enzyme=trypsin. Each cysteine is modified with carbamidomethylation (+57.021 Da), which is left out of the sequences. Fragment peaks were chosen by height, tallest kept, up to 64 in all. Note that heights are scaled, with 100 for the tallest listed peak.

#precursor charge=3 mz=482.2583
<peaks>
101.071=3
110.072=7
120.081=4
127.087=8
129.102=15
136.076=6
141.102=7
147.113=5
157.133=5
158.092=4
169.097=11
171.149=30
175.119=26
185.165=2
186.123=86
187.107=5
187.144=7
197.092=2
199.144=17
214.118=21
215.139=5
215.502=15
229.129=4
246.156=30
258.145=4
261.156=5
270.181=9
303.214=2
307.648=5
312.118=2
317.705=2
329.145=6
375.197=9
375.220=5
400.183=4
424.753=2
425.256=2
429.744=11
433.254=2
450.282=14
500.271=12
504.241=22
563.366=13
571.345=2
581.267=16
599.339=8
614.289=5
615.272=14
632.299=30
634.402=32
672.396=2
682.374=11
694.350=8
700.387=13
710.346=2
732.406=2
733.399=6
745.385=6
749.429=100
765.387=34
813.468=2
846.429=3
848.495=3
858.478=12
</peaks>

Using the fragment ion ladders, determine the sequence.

In neutral form, the 3+ precursor at m/z 482.2583 has a mass of 1443.753 Da.

y series read C-terminus first; origin at water plus a proton (19.018):
y1 175.119: +156.101 = R
y2 246.156: +71.037 = A
y3 375.197: +129.041 = possibly E
y4 504.241: +129.044 = E
y5 632.299: +128.058 = Q
y6 745.385: +113.086 = L/I
y7 846.429: +101.044 = T
From the final y ion to the full peptide (MH+): 598.33 = a gap, not read here

b series, read from the N-terminus, starting from a proton (1.007):
b2 258.145: +257.138 = a mass that would fit E + K, or R + T
b4 500.271: +242.126 = a mass that would fit E + L/I, or K + N
b5 599.339: +99.068 = V
b6 700.387: +101.048 = T
b7 813.468: +113.081 = L/I

Combined: {257.138}{242.126}VTLQE{129.041}AR. These steps give only the mass of each gap. I and L are not distinguished.

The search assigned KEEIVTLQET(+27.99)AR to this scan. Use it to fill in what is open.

- KE: calculated 257.138, observed 257.138
- EI: calculated 242.127, observed 242.126
- T(+27.99): calculated 129.043, observed 129.041
Whole peptide: calculated 1443.757 Da, measured 1443.753.

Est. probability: 0.90
Peaks accounted for: 246.156 [y2] | 632.299 [y5] | 175.119 [y1] | 504.241 [y4] | 615.272 [y5-NH3] | 700.387 [b6] | 500.271 [b4] | 682.374 [b6-H2O] | 375.197 [y3] | 599.339 [b5] | 745.385 [y6] | 307.648 [y5-H2O^2] | 614.289 [y5-H2O] | 229.129 [y2-NH3] | 158.092 [y1-NH3] | 258.145 [b2] | 101.071 [immonium Q] | 846.429 [y7] | 813.468 [b7] | 672.396 [a6] | 571.345 [a5]